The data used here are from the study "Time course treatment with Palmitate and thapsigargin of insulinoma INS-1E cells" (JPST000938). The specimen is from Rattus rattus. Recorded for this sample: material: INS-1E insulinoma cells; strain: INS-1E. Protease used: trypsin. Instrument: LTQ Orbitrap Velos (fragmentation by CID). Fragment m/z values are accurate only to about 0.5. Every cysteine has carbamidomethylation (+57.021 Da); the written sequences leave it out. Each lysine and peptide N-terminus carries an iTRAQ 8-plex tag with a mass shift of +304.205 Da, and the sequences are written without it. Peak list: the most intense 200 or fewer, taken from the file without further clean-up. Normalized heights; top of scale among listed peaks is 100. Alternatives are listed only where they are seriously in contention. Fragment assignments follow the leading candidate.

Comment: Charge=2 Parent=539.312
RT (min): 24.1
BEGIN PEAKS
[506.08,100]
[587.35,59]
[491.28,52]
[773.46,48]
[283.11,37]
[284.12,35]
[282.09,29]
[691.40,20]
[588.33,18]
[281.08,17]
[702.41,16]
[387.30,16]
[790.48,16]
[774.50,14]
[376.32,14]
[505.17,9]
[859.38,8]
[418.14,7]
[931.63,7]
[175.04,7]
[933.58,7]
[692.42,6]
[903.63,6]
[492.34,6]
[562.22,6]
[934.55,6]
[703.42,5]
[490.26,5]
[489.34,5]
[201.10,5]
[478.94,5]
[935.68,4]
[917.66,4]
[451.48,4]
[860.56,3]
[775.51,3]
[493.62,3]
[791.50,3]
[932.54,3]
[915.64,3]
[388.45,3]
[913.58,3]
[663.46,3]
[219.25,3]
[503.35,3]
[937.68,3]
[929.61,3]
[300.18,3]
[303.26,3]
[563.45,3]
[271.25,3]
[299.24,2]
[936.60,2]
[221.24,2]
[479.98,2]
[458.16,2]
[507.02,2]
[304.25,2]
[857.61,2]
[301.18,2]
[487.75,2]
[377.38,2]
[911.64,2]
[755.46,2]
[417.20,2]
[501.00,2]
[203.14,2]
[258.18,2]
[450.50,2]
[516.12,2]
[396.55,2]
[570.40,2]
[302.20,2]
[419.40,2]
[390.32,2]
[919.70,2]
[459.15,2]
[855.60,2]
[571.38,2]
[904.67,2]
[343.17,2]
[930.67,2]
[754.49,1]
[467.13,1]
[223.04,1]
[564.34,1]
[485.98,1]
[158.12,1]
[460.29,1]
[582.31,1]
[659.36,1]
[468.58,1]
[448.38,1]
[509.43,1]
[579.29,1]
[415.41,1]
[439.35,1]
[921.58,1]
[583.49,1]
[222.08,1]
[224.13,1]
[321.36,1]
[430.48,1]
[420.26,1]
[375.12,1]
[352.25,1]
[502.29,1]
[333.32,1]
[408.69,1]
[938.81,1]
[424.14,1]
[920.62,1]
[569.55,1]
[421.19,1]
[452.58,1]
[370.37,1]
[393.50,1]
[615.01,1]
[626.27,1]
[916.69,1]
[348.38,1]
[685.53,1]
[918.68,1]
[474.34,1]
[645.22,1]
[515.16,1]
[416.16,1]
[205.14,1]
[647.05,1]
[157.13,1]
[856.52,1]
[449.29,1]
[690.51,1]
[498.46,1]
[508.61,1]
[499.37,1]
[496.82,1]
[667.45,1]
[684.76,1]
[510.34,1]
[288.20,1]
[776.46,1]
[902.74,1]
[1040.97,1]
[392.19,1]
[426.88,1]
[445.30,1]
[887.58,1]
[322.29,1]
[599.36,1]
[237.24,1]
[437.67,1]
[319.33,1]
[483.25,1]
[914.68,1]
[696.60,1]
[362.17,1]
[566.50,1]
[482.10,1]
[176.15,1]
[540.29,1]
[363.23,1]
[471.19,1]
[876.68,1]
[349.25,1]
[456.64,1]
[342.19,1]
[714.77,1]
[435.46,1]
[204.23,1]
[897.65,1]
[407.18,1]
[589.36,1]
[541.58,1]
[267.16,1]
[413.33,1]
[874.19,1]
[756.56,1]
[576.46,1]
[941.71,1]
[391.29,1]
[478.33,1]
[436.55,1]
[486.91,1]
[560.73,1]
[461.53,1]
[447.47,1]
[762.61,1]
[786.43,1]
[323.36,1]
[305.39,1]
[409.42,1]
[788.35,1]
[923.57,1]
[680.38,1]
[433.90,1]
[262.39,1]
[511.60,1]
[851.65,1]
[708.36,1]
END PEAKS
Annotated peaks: 175.04 -> y1 +R | 387.30 -> y3 +VL | 587.35 -> y5 +AE | 702.41 -> y6 +D | 376.32 -> b1 +A | 491.28 -> b2 +D | 691.40 -> b4 +AE | 790.48 -> b5 +V | 903.63 -> b6 +L | 271.25 -> y2-NH3 | 377.38 -> b1 13C | 388.45 -> y3 13C | 492.34 -> b2 13C | 588.33 -> y5 13C | 692.42 -> b4 13C | 703.42 -> y6 13C | 791.50 -> b5 13C | 904.67 -> b6 13C
Top candidate: ADAEVLR (firm, 98%)
Monoisotopic mass: 1076.6133 Da | Bond coverage: 5 of 6 | From protein: Annexin A5 (Anxa5, P14668) | Location: 17-23